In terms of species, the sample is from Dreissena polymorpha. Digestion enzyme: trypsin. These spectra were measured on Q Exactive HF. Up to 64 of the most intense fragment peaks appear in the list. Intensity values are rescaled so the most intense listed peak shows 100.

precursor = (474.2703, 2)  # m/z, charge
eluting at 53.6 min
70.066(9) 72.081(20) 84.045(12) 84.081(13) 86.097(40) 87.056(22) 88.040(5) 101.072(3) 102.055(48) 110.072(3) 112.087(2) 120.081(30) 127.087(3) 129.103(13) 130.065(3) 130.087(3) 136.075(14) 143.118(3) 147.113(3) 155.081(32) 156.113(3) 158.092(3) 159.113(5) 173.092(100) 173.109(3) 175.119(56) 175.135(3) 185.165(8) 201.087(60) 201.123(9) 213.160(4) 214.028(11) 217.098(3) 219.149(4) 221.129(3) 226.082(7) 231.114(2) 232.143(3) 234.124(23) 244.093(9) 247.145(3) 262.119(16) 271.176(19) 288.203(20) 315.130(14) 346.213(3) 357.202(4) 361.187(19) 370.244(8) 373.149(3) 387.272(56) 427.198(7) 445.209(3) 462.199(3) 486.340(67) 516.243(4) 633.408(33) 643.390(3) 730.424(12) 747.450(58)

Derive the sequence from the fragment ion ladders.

Precursor (2+) at m/z 474.2703: neutral mass 946.526 Da.

The y-ion series, read from the C-terminus, with a start of 19.018 (water plus a proton):
y1 175.119: +156.101 = R
y2 288.203: +113.084 = L/I
y3 387.272: +99.069 = V
y4 486.340: +99.068 = V
y5 633.408: +147.068 = F
y6 747.450: +114.042 = N
From the last y ion to the whole peptide (MH+): 200.08 = maybe A + E; order not shown

Here is the b series, read from the N-terminus and starting from a proton (1.007):
b2 201.087: +200.080 = maybe A + E; order not shown
b3 315.130: +114.043 = N
b4 462.199: +147.069 = F

Reading, N- to C-terminus: (200.080 Da)NFVVLR (unresolved stretches are given as masses). L stands for leucine or isoleucine, which have the same mass.

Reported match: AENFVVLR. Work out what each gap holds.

200.080 = AE (calculated 200.080)
Its calculated mass is 946.524 Da, and the precursor gives 946.526.

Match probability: 99%
Interpreted peaks:
173.092: a2
486.340: y4
201.087: b2
747.450: y6
387.272: y3
175.119: y1
102.055: immonium E
86.097: immonium L/I
633.408: y5
120.081: immonium F
234.124: int NF-CO
87.056: immonium N
72.081: immonium V
288.203: y2
271.176: y2-NH3
361.187: int NFV
262.119: int NF
315.130: b3
730.424: y6-NH3
84.045: immonium E-H2O
244.093: int EN
370.244: y3-NH3
185.165: int VL-CO
226.082: int EN-H2O
219.149: int FV-CO
213.160: int VL
247.145: int FV
158.092: y1-NH3
346.213: int FVV
462.199: b4
112.087: immonium R-NH3